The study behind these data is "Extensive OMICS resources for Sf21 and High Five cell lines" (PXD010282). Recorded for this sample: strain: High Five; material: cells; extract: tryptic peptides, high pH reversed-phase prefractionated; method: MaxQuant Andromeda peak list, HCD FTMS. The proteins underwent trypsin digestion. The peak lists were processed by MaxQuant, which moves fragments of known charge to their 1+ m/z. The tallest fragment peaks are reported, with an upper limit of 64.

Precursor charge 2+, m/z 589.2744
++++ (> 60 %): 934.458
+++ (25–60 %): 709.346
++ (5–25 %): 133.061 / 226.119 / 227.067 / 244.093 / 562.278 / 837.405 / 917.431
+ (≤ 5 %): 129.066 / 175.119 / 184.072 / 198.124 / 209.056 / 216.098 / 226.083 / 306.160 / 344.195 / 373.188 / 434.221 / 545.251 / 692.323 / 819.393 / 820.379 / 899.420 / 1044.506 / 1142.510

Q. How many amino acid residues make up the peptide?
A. Peptide length = 9 residues.

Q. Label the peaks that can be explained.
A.
175.119: y1
306.160: y2
434.221: y3
562.278: y4
709.346: y5
837.405: y6
934.458: y7
244.093: b2
545.251: y4-NH3
692.323: y5-NH3
820.379: y6-NH3
917.431: y7-NH3
226.083: b2-H2O
227.067: b2-NH3
216.098: a2
198.124: int. QP-CO
226.119: int. QP
373.188: int. PQF

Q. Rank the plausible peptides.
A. DQPQFQQMR [firm, 99%]

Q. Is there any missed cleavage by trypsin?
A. The peptide contains none.